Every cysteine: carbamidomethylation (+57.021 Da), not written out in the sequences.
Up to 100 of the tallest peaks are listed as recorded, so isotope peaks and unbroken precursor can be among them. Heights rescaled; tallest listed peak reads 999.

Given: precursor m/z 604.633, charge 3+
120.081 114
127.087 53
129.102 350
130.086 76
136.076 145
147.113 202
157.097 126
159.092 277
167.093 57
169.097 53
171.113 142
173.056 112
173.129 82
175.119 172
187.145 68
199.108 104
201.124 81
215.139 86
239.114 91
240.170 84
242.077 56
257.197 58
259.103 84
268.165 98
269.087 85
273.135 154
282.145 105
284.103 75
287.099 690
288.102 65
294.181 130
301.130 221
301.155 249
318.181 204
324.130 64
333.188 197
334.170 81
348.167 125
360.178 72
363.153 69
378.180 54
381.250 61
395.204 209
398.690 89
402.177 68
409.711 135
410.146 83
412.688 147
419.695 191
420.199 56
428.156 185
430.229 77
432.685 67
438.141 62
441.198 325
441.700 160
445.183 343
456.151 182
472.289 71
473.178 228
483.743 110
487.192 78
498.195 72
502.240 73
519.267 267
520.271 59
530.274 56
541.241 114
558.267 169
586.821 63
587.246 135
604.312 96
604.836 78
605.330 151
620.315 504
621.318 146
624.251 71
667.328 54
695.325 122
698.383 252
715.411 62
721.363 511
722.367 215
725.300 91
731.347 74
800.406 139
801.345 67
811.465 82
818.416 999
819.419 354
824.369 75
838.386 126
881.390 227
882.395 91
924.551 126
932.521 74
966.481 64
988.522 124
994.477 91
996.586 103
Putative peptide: [+43.0058]-LTHYHEGLPTTWGTR
Estimated probability: 99%
Modified residues: carbamylation on the N-terminus; Share of listed intensity explained: 54%; Protein match: Multifunctional procollagen lysine hydroxylase and glycosyltransferase LH3 (PLOD3, O60568); Protein positions: 715-729; Organism: Homo sapiens; Precursor neutral mass: 1810.877 Da; Residues whose order the peaks leave open: T2-H3, G13-T14
Explained peaks: a1 at 129.102; immonium Y at 136.076; b1 at 157.097; immonium W at 159.092; int GL at 171.113; y1 at 175.119; int PT at 199.108; int TH at 239.114; int GLP at 268.165; int HY-CO at 273.135; int HY at 301.130; int HEG at 324.130; y3 at 333.188; b5(2+) at 348.167; b3 at 395.204; int THY at 402.177; y7(2+) at 409.711; b6(2+) at 412.688; b7(2+) at 441.198; b7(2+) isotope at 441.700; int YHEG at 487.192; y4-NH3 at 502.240; y4 at 519.267; y4 isotope at 520.271; a4 at 530.274; b4 at 558.267; y5 at 620.315; y5 isotope at 621.318; a5 at 667.328; b5 at 695.325; y6 at 721.363; y6 isotope at 722.367; b12-H2O(2+) at 731.347; y7-H2O at 800.406; y7 at 818.416; y7 isotope at 819.419; b6 at 824.369; b7 at 881.390; b7 isotope at 882.395; a8 at 966.481; y9 at 988.522; b8 at 994.477

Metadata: organism=Homo sapiens. The sample: clinical group: histologically normal; time: adult; material: monocytes; extract: basic reversed-phase peptide fractionation; method: basic reversed-phase fractionation, LTQ Orbitrap Elite; fraction: 24. Enzyme: trypsin. The experiment used HCD for fragmentation.